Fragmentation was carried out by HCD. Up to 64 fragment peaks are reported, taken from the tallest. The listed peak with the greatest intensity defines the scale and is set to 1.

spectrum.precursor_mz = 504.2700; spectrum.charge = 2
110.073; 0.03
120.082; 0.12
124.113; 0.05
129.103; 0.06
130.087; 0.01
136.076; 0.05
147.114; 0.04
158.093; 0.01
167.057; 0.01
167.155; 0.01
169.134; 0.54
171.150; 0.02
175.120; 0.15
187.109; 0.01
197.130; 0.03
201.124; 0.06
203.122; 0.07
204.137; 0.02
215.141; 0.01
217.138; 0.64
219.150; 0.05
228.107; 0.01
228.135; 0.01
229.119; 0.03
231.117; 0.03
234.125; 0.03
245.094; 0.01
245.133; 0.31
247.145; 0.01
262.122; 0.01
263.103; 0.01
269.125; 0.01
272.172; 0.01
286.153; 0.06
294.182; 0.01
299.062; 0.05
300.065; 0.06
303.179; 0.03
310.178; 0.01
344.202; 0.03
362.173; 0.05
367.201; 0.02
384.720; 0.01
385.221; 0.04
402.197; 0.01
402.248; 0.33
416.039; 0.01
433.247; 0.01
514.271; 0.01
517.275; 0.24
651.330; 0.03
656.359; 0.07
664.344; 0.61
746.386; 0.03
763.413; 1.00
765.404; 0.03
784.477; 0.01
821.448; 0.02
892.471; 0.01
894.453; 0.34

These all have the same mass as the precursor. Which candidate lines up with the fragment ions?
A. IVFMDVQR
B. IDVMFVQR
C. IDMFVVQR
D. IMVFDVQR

Choice D (IMVFDVQR).

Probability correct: 90%
Annotation: y6 at 763.413; a2 at 217.138; y5 at 664.344; y7 at 894.453; y3 at 402.248; b2 at 245.133; y4 at 517.275; y1 at 175.120; imm(F) at 120.082; int(MV-CO) at 203.122; y2-NH3 at 286.153; int(VF-CO) at 219.150; int(VFD) at 362.173; y3-NH3 at 385.221; b3 at 344.202; y6-NH3 at 746.386; int(MV) at 231.117; y2 at 303.179; int(VF) at 247.145; int(VQ) at 228.135; int(FD) at 263.103; y1-NH3 at 158.093